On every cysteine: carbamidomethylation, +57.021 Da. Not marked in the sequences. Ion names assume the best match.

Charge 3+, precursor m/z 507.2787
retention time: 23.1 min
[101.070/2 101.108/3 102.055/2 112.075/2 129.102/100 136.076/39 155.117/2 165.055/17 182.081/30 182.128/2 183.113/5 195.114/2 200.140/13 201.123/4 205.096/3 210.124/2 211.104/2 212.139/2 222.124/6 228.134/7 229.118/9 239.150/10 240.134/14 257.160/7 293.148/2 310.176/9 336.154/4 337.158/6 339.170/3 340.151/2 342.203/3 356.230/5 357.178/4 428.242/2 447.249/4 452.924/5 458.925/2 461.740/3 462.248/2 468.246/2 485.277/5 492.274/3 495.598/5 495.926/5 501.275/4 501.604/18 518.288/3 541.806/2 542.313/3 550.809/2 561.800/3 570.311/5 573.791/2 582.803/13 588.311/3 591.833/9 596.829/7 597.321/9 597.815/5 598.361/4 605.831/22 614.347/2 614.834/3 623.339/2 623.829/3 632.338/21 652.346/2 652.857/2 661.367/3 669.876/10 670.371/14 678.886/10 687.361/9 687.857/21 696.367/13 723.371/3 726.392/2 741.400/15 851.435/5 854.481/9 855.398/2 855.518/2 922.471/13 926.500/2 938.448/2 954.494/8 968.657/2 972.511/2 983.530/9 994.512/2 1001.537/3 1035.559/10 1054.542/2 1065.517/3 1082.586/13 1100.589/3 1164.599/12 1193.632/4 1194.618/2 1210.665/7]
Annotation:
mz,ion
182.081,y1 +Y
310.176,y2 +K
723.371,y6
851.435,y7 +Q
922.471,y8 +A
461.740,y8²⁺
1035.559,y9 +I
518.288,y9²⁺
1164.599,y10 +E
582.803,y10²⁺
632.338,y11²⁺ +V
696.367,y12²⁺ +Q
257.160,b2 +KQ
356.230,b3 +V
485.277,b4 +E
598.361,b5 +I
1082.586,b9
541.806,b9²⁺
570.311,b10²⁺ +G
1210.665,b11 +A
605.831,b11²⁺
669.876,b12²⁺ +K
293.148,y2-NH3
573.791,y10-H2O²⁺
623.339,y11-H2O²⁺
623.829,y11-NH3²⁺
687.361,y12-H2O²⁺
687.857,y12-NH3²⁺
239.150,b2-H2O
240.134,b2-NH3
468.246,b4-NH3
561.800,b10-NH3²⁺
1193.632,b11-NH3
596.829,b11-H2O²⁺
597.321,b11-NH3²⁺
661.367,b12-NH3²⁺
101.108,a1
501.275,precursor-H2O³⁺
501.604,precursor-NH3³⁺
200.140,int(AK)
201.123,int(VE-CO)
228.134,int(QV)
229.118,int(VE)
342.203,int(VEI)
357.178,int(QVE)
101.070,Q immonium
102.055,E immonium
136.076,Y immonium
Proposed sequence: KQVEIAQREGAKY
Chance of being right: 0.99
Runners-up: none
Formula: C66H110N20O21; Theoretical neutral mass: 1518.8154 Da; Precursor error: -0.8 ppm; Cleavages seen: 11 of 12; Protein: Argininosuccinate synthase (ASS1, P00966); Protein positions: 101-113; Taxon: Homo sapiens

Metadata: Sample source (organism): Homo sapiens. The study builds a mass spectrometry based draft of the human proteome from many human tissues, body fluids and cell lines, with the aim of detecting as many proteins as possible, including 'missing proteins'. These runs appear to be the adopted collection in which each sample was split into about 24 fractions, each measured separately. Fragment ions were generated by HCD.